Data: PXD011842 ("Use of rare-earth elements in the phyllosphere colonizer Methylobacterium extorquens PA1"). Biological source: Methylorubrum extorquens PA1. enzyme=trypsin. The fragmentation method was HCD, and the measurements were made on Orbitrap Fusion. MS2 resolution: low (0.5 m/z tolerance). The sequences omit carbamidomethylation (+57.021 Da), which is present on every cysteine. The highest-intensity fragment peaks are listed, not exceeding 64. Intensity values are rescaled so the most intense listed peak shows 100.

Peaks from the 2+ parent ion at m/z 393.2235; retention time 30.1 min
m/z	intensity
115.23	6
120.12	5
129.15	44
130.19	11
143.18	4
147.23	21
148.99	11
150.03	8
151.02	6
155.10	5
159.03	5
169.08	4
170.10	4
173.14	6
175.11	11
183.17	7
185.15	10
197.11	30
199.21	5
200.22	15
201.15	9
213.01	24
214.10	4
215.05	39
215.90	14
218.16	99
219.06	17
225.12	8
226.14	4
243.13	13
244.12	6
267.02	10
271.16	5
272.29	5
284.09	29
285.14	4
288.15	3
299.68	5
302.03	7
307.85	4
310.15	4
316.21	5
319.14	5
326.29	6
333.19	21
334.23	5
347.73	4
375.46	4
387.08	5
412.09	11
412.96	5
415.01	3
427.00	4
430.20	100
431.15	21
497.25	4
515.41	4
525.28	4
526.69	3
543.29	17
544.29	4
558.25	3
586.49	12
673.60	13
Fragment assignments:
147.23 y1 +K
218.16 y2 +A
333.19 y3 +D
430.20 y4 +P
543.29 y5 +I
243.13 b2 +EI
129.15 y1-H2O
200.22 y2-H2O
525.28 y5-H2O
225.12 b2-H2O
215.05 a2
431.15 y4 isotope
544.29 y5 isotope
Best candidate: EIIPDAK
Confidence: high
Calculated monoisotopic mass: 784.4331 Da
Intensity explained: 51%
Cleavages seen: 5 of 6
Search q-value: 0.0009
Protein match: Small ribosomal subunit protein uS7 (rpsG, A9W4P7)
Protein's organism: Methylorubrum extorquens
Observed mass: 784.432 Da